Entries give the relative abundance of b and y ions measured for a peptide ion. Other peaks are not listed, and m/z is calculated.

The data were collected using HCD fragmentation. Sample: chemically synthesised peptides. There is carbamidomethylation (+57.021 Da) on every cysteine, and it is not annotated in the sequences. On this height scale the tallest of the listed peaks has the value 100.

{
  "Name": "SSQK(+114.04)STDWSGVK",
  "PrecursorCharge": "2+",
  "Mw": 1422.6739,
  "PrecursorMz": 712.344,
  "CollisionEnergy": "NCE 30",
  "peakList": [[147.113, 16.0, "y1"], [175.071, 5.0, "b2"], [246.181, 4.0, "y2"], [303.130, 3.0, "b3"], [303.203, 13.0, "y3"], [390.235, 18.0, "y4"], [545.268, 15.0, "b4"], [561.283, 10.0, "y9++"], [576.314, 24.0, "y5"], [589.757, 1.0, "b10++"], [625.312, 16.0, "y10++"], [632.300, 3.0, "b5"], [668.828, 12.0, "y11++"], [691.341, 14.0, "y6"], [792.389, 28.0, "y7"], [848.374, 4.0, "b7"], [879.421, 100.0, "y8"], [1034.454, 2.0, "b8"], [1121.559, 39.0, "y9"], [1178.507, 1.0, "b10"], [1249.617, 3.0, "y10"], [1277.576, 2.0, "b11"]]
}

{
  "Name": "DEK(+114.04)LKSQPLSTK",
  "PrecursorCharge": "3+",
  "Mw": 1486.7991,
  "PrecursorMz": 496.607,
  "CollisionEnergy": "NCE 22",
  "peakList": [[147.113, 5.0, "y1"], [245.077, 28.0, "b2"], [248.160, 3.0, "y2"], [273.168, 24.0, "y5++"], [335.193, 7.0, "y3"], [364.701, 9.0, "b5++"], [380.714, 6.0, "y7++"], [408.217, 8.0, "b6++"], [444.761, 26.0, "y8++"], [448.277, 4.0, "y4"], [472.246, 36.0, "b7++"], [487.215, 21.0, "b3"], [501.303, 62.0, "y9++"], [520.772, 3.0, "b8++"], [545.329, 86.0, "y5"], [577.314, 4.0, "b9++"], [600.299, 16.0, "b4"], [622.372, 100.0, "y10++"], [671.354, 2.0, "b11++"], [673.388, 5.0, "y6"], [686.893, 6.0, "y11++"], [728.394, 5.0, "b5"], [760.420, 18.0, "y7"], [943.484, 9.0, "b7"]]
}

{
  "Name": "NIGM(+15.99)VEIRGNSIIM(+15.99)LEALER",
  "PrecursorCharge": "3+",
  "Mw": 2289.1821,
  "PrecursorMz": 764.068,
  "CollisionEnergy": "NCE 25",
  "peakList": [[175.119, 4.0, "y1"], [228.134, 22.0, "b2"], [285.156, 4.0, "b3"], [304.162, 3.0, "y2"], [417.246, 2.0, "y3"], [432.191, 5.0, "b4"], [439.226, 3.0, "y7++"], [488.283, 4.0, "y4"], [495.768, 8.0, "y8++"], [531.260, 3.0, "b5"], [550.779, 2.0, "b10++"], [594.296, 6.0, "b11++"], [617.325, 9.0, "y5"], [650.838, 2.0, "b12++"], [707.380, 3.0, "b13++"], [730.409, 10.0, "y6"], [759.409, 4.0, "y13++"], [773.386, 2.0, "b7"], [780.897, 5.0, "b14++"], [815.951, 6.0, "y14++"], [877.445, 11.0, "y7"], [880.472, 11.0, "y15++"], [930.006, 16.0, "y16++"], [990.529, 13.0, "y8"], [1003.524, 11.0, "y17++"], [1032.035, 100.0, "y18++"], [1100.552, 2.0, "b10"], [1187.584, 3.0, "b11"], [1300.668, 3.0, "b12"], [1413.752, 2.0, "b13"]]
}

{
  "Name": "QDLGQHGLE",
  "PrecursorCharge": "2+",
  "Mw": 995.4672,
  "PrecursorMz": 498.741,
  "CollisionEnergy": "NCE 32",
  "peakList": [[148.060, 100.0, "y1"], [244.093, 37.4, "b2"], [261.145, 12.1, "y2"], [318.166, 3.3, "y3"], [320.656, 3.3, "y6++"], [357.177, 11.0, "b3"], [368.672, 11.0, "b7++"], [377.198, 11.0, "y7++"], [414.198, 4.4, "b4"], [455.225, 63.7, "y4"], [583.283, 6.6, "y5"], [640.305, 90.1, "y6"], [736.337, 8.8, "b7"], [753.389, 46.1, "y7"], [868.416, 23.1, "y8"]]
}

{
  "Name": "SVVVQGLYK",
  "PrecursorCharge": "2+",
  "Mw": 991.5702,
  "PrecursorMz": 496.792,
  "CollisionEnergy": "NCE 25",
  "peakList": [[147.113, 2.0, "y1"], [187.108, 60.0, "b2"], [286.176, 19.0, "b3"], [310.176, 5.0, "y2"], [354.208, 1.0, "y6++"], [385.245, 3.0, "b4"], [403.742, 17.0, "y7++"], [480.282, 11.0, "y4"], [608.340, 25.0, "y5"], [707.409, 45.0, "y6"], [806.477, 100.0, "y7"]]
}

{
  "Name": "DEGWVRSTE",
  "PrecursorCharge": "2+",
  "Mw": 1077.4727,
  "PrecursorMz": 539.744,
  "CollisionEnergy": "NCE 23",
  "peakList": [[148.060, 14.0, "y1"], [245.077, 62.0, "b2"], [249.108, 5.0, "y2"], [302.098, 23.0, "b3"], [336.140, 4.0, "y3"], [389.198, 3.0, "y6++"], [417.709, 11.0, "y7++"], [466.217, 5.0, "b8++"], [482.230, 3.0, "y8++"], [488.178, 21.0, "b4"], [492.241, 39.0, "y4"], [587.246, 6.0, "b5"], [591.310, 86.0, "y5"], [743.347, 7.0, "b6"], [777.389, 19.0, "y6"], [830.379, 5.0, "b7"], [834.410, 100.0, "y7"], [931.427, 11.0, "b8"]]
}

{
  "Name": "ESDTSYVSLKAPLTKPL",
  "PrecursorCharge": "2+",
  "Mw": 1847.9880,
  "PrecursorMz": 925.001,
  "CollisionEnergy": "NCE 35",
  "peakList": [[217.082, 7.0, "b2"], [229.155, 100.0, "y2"], [332.109, 4.0, "b3"], [357.250, 10.0, "y3"], [433.157, 5.0, "b4"], [458.297, 2.0, "y4"], [520.189, 4.0, "b5"], [668.434, 9.0, "y6"], [683.252, 5.0, "b6"], [739.471, 4.0, "y7"], [782.320, 3.0, "b7"], [867.566, 3.0, "y8"], [869.352, 2.0, "b8"], [1067.682, 7.0, "y10"], [1166.751, 4.0, "y11"], [1181.568, 12.0, "b11"], [1278.621, 1.0, "b12"], [1329.814, 2.0, "y12"], [1391.705, 2.0, "b13"], [1416.846, 2.0, "y13"], [1620.848, 1.0, "b15"]]
}

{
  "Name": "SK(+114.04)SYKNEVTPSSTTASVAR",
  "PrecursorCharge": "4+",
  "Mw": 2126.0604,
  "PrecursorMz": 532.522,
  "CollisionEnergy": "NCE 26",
  "peakList": [[175.119, 3.0, "y1"], [216.632, 4.0, "y4++"], [246.156, 14.0, "y2"], [252.150, 5.0, "y5++"], [302.674, 9.0, "y6++"], [330.177, 9.0, "b2"], [345.224, 21.0, "y3"], [353.198, 4.0, "y7++"], [411.709, 2.0, "b6++"], [417.209, 3.0, "b3"], [432.257, 100.0, "y4"], [445.889, 2.0, "b11+++"], [476.230, 13.0, "b7++"], [488.757, 6.0, "y10++"], [503.294, 89.0, "y5"], [525.764, 18.0, "b8++"], [576.288, 36.0, "b9++"], [580.273, 4.0, "b4"], [604.341, 51.0, "y6"], [668.331, 14.0, "b11++"], [705.389, 7.0, "y7"], [708.367, 4.0, "b5"], [711.847, 13.0, "b12++"], [762.370, 11.0, "b13++"], [792.421, 4.0, "y8"], [812.894, 5.0, "b14++"], [822.410, 4.0, "b6"], [848.413, 4.0, "b15++"], [879.453, 2.0, "y9"], [951.453, 3.0, "b7"], [1050.521, 12.0, "b8"], [1151.569, 22.0, "b9"]]
}

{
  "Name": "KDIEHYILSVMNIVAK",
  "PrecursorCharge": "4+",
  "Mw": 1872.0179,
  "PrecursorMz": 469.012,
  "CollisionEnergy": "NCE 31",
  "peakList": [[147.113, 59.4, "y1"], [159.113, 10.4, "y3++"], [218.150, 62.5, "y2"], [317.218, 84.4, "y3"], [338.197, 10.4, "y6++"], [393.693, 43.8, "b6++"], [430.302, 37.5, "y4"], [450.235, 68.8, "b7++"], [506.777, 38.5, "b8++"], [544.345, 100.0, "y5"], [550.293, 53.1, "b9++"], [599.827, 29.2, "b10++"], [623.315, 31.2, "b5"], [665.347, 12.5, "b11++"], [675.386, 37.5, "y6"], [722.369, 8.3, "b12++"], [786.378, 32.3, "b6"], [899.462, 33.3, "b7"]]
}

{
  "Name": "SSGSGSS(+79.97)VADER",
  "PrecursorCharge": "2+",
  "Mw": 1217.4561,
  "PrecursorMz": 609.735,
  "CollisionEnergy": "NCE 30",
  "peakList": [[175.071, 55.0, "b2"], [175.119, 20.0, "y1"], [232.093, 18.0, "b3"], [304.162, 100.0, "y2"], [319.125, 23.0, "b4"], [376.146, 10.0, "b5"], [419.188, 45.0, "y3"], [450.677, 13.0, "y8++"], [490.226, 94.0, "y4"], [494.193, 21.0, "y9++"], [522.703, 28.0, "y10++"], [589.294, 30.0, "y5"], [756.292, 30.0, "y6"], [843.324, 20.0, "y7"], [900.346, 61.0, "y8"], [987.378, 25.0, "y9"], [1044.399, 46.0, "y10"]]
}